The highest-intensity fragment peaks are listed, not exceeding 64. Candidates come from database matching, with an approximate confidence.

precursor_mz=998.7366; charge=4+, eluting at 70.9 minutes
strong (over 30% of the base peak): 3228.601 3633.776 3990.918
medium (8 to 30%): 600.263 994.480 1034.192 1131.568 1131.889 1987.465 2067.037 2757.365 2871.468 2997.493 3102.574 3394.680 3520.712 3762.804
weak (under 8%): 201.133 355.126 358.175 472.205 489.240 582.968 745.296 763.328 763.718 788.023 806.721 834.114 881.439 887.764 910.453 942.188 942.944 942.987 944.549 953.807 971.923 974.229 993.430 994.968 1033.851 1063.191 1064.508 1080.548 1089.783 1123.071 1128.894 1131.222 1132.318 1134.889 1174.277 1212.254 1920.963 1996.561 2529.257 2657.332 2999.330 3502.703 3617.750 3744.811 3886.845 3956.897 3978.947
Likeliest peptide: DIENQYETQITQIEHEVSSSGQEVQSSAKEVTQLR picked at isotope +1
ID confidence: 0.80
Measured neutral mass: 3990.917 Da (M+1 peak)
Annotated peaks:
- y(8), 944.549
- y(16) 3+, 582.968
- y(18), 1920.963
- y(25), 2757.365
- y(28) 3+, 1033.851
- y(29), 3228.601
- y(30) 3+, 1131.222
- y(32), 3633.776
- y(33), 3762.804
- b(4), 472.205
- b(5), 600.263
- b(6), 763.328
- b(8), 993.430
- y(31)-NH3, 3502.703
- y(33)-H2O, 3744.811
- precursor, 3990.918
- y(28) 3+ M+1, 1034.192

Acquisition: Organisms in this study: Saccharomyces cerevisiae and Escherichia coli str. K-12 substr. W3110. Proteins were digested with trypsin. The mass spectrometer was Bruker Daltonics timsTOF series.